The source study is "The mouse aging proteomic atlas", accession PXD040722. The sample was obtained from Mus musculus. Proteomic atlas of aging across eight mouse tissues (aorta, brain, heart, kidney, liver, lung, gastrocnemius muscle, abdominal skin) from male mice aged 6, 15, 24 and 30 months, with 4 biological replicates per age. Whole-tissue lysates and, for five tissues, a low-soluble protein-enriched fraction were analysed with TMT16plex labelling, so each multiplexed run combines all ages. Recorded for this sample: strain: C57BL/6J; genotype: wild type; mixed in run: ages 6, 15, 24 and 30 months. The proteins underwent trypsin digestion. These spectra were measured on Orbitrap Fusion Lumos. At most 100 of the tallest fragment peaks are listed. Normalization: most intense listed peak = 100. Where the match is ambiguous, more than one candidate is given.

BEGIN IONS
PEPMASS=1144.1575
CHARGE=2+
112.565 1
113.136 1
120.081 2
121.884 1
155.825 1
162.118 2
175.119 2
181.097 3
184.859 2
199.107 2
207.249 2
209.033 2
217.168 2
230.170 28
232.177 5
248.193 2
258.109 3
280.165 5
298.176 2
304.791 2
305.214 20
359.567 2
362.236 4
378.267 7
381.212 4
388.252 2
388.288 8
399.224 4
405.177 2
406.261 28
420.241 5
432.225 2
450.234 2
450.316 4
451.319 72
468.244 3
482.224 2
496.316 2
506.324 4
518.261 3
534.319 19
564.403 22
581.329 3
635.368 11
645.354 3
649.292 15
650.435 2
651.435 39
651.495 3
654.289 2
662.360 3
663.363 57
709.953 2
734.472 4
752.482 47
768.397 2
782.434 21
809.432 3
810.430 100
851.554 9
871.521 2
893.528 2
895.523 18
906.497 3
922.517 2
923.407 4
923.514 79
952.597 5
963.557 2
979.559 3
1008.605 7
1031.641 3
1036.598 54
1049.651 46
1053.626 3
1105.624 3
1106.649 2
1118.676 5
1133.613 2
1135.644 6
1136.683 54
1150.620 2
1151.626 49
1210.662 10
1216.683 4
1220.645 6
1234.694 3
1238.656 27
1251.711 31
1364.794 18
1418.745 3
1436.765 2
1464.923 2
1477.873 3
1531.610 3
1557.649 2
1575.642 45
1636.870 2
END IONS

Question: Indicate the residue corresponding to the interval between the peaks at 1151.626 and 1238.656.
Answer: A difference of 87.030 is observed; it matches serine (S), residue mass 87.032.

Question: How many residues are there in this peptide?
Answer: Residue count: 15.

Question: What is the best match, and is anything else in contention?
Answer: (tmtpro)-TQEFILN(deam)SPTVTSIK(tmtpro) [firm, 99%]

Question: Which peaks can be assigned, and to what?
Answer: y1 at 451.319, y2 at 564.403, y3 at 651.435, y4 at 752.482, y5 at 851.554, y6 at 952.597, y7 at 1049.651, y8 at 1136.683, y9 at 1251.711, y10 at 1364.794, y11 at 1477.873, b1 at 406.261, b2 at 534.319, b3 at 663.363, b4 at 810.430, b5 at 923.514, b6 at 1036.598, b7 at 1151.626, b8 at 1238.656, b10 at 1436.765, b12 at 1636.870, y4-H2O at 734.472, y7-H2O at 1031.641, y8-H2O at 1118.676, y9-NH3 at 1234.694, b3-H2O at 645.354, b7-H2O at 1133.613, b8-H2O at 1220.645, b10-H2O at 1418.745, a1 at 378.267, a2 at 506.324, a3 at 635.368, a4 at 782.434, a5 at 895.523, a6 at 1008.605, a8 at 1210.662, prec-NH3^2 at 1135.644, PT-H2O internal at 181.097, PT internal at 199.107, QE internal at 258.109, PTV-H2O internal at 280.165, PTV internal at 298.176, PTVT internal at 399.224, QEF internal at 405.177, QEFI internal at 518.261, immonium F at 120.081, tag ion at 305.214

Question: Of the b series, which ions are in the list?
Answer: b1, b2, b3, b4, b5, b6, b7, b8, b10 and b12.

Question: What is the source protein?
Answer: Peroxisomal acyl-coenzyme A oxidase 1 (Acox1, Q9R0H0), residues 160 to 174; the same sequence is also encoded elsewhere (other genes: 2).

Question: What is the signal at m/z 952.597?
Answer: m/z 952.597 is identified as y6, representing the last 6 residues (TVTSIK), charge 1+.